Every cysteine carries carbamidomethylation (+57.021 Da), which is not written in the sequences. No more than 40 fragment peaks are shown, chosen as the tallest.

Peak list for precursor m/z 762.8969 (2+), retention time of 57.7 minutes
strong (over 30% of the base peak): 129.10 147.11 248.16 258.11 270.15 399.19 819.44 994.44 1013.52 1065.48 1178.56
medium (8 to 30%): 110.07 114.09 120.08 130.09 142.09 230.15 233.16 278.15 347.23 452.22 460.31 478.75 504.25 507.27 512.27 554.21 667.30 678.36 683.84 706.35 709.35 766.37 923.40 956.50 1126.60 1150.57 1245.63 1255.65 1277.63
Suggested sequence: [Acetyl]-VQELGHGCAALVTK, 99%
Precursor mass error: +1.7 ppm | From protein: Talin-1 (TLN1, Q9Y490) | Location: 1920-1933 | Taxon: Homo sapiens | Neutral mass: 1523.779 Da | Stretches of unproven order: G7-C8
Annotated peaks: immonium H 110.07, a1 114.09, y1-H2O 129.10, y1-NH3 130.09, b1 142.09, y1 147.11, y2-H2O 230.15, y2 248.16, QE internal 258.11, b2 270.15, y3 347.23, b3 399.19, y4 460.31, y9++ 478.75, y10++ 507.27, b4 512.27, a6 678.36, y13-NH3++ 683.84, b6 706.35, y8 819.44, b8 923.40, y9 956.50, b9 994.44, y10 1013.52, b10 1065.48, y11 1126.60, a11 1150.57, b11 1178.56, y12 1255.65, b12 1277.63

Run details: The sample under study is from Homo sapiens. Conditions of this sample: clinical group: histologically normal; time: adult; material: platelets; extract: SDS-PAGE gel protein fractionation; method: gel fractionation, LTQ Orbitrap Elite; fraction: 01. The digestion used trypsin. Peptide fragmentation: HCD.